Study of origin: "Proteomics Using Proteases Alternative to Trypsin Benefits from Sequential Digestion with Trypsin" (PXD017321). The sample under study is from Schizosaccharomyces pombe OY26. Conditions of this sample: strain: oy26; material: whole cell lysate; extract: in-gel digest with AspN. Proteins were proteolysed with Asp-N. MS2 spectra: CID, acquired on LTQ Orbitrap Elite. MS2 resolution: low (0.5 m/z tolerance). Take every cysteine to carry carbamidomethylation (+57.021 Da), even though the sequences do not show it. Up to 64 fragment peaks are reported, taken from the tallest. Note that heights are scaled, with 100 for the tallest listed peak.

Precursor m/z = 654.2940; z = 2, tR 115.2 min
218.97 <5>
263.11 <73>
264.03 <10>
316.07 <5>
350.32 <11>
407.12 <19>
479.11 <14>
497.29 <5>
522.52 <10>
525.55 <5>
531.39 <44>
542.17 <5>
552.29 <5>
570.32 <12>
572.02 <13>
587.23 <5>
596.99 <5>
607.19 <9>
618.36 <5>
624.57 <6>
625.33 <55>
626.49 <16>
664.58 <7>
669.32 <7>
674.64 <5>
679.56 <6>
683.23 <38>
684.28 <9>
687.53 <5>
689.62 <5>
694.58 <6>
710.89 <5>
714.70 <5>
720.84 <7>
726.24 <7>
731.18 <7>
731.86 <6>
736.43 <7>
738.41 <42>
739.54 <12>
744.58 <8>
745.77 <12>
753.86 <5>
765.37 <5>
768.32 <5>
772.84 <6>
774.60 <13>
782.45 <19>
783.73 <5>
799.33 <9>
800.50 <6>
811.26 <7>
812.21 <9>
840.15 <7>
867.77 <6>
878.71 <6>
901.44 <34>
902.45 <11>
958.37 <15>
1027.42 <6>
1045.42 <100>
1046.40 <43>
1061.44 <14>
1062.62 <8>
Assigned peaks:
263.11  y2 +PF
350.32  y3 +S
497.29  y4 +F
625.33  y5 +K
738.41  y6 +L
901.44  y7 +Y
1061.44  y8 +C
531.39  y8++
407.12  b3 +DMC
570.32  b4 +Y
683.23  b5 +L
811.26  b6 +K
958.37  b7 +F
1045.42  b8 +S
572.02  b9++ +P
479.11  y4-H2O
1027.42  b8-H2O
218.97  a2
542.17  a4
626.49  y5 M+1
684.28  b5 M+1
739.54  y6 M+1
902.45  y7 M+1
1046.40  b8 M+1
1062.62  y8 M+1
Possible peptides: {"DMCYLKFSPF": 0.99}
Modifications: only the fixed ones
Elemental formula: C61H86N12O16S2
Calculated mass: 1306.5726 Da
Error: +0.6 ppm
Share of listed intensity explained: 69%
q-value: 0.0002
Protein match: C-22 sterol desaturase ERG5 (erg5, O13820)
Location: 505-514